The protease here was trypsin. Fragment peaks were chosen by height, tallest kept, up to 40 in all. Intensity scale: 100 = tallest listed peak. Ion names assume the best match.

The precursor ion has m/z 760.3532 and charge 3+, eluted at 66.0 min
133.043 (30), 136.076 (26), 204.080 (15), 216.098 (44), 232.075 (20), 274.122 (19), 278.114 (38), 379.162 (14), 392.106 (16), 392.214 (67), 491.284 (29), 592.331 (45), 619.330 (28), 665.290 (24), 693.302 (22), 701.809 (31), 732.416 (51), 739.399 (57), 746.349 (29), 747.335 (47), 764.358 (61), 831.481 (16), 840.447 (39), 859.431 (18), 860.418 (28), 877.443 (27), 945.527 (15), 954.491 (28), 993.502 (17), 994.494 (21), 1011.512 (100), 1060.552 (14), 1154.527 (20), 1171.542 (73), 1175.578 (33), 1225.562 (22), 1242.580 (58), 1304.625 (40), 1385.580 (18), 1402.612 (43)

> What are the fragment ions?
392.21 → y4
491.28 → y5
592.33 → y6
739.40 → y7
840.45 → y8
954.49 → y9
1011.51 → y10
1171.54 → y11
1242.58 → y12
1402.61 → y13
701.81 → y13++
278.11 → b2
379.16 → b3
665.29 → b6
764.36 → b7
877.44 → b8
993.50 → y10-H2O
994.49 → y10-NH3
1225.56 → y12-NH3
1385.58 → y13-NH3
693.30 → y13-NH3++
746.35 → b7-H2O
747.34 → b7-NH3
859.43 → b8-H2O
860.42 → b8-NH3
204.08 → C(cam)A-CO internal
232.08 → C(cam)A internal
274.12 → IC(cam) internal
392.11 → C(cam)AC(cam) internal
133.04 → immonium C(cam)
136.08 → immonium Y

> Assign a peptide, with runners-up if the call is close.
YNTATNVIC(cam)AC(cam)GNTFTVGSTK [high, 99%]
Probably co-isolated: TNEDDNVLTELEK (2+, m/z 760.36): b2 216.10, y5 619.33, y6 732.42, y7 831.48, y8 945.53, y9 1060.55, y10 1175.58, y11 1304.63